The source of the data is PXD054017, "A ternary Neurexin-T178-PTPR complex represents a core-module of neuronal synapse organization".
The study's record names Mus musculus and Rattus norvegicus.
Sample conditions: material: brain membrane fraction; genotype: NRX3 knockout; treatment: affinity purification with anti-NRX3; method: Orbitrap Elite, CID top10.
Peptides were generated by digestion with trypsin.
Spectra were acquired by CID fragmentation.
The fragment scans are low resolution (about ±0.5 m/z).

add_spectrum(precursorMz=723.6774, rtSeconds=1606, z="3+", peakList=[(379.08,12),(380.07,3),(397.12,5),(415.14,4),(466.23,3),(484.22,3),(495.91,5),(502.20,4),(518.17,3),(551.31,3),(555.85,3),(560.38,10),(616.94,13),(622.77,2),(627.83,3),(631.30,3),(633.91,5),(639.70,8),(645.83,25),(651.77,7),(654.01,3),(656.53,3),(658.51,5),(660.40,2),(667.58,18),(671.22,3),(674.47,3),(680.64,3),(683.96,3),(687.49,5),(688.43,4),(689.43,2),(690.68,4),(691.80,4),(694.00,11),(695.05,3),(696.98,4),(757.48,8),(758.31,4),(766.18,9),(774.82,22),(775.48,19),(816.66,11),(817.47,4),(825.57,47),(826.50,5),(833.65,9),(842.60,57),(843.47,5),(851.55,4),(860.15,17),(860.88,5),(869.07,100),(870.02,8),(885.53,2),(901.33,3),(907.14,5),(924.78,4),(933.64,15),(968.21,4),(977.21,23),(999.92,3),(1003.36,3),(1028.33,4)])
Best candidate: ESSESTNTTIEDEDTKVRK 0.99
PTMs: none
Molecular formula: C86H145N25O40
Calculated mass: 2168.0081 Da
Intensity explained: 48%
Peak annotations:
mz,ion
869.07,y15²⁺
825.57,y14²⁺
977.21,y17²⁺
774.82,y13²⁺
667.58,y11²⁺
860.15,y15-H2O²⁺
933.64,y16²⁺
616.94,y10²⁺
816.66,y14-H2O²⁺
560.38,y9²⁺
766.18,y13-H2O²⁺
502.20,b5-H2O
631.30,y5